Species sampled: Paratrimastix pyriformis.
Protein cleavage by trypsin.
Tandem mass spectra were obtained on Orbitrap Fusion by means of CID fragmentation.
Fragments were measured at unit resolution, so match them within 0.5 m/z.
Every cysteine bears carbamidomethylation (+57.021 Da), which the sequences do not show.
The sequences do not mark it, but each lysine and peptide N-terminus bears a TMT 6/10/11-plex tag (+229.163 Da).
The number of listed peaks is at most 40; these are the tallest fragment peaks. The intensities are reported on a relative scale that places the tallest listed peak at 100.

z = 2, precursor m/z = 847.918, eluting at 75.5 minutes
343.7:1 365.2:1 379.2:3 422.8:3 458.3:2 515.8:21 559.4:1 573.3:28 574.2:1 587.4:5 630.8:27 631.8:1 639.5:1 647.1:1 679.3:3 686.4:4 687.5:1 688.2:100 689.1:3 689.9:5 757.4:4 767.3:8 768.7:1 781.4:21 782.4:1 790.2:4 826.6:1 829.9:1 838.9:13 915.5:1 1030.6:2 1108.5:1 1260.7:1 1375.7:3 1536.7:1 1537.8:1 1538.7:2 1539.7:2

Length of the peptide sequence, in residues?
Number of residues: 11.

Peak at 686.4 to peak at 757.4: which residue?
That is a gap of 71.0, so it matches alanine (A) (residue mass 71.0).

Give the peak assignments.
458.3,b5^2
515.8,b6^2
559.4,a1
573.3,b7^2
587.4,b1
630.8,b8^2
647.1,y5-18
679.3,b9-18^2
686.4,b2
687.5,b2 13C
688.2,b9^2
757.4,b3
781.4,b10^2
838.9,p-18^2
1030.6,b6
1260.7,b8
1375.7,b9

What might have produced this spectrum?
KVASADDDDWD
Est. probability: 0.99
Competing matches: none close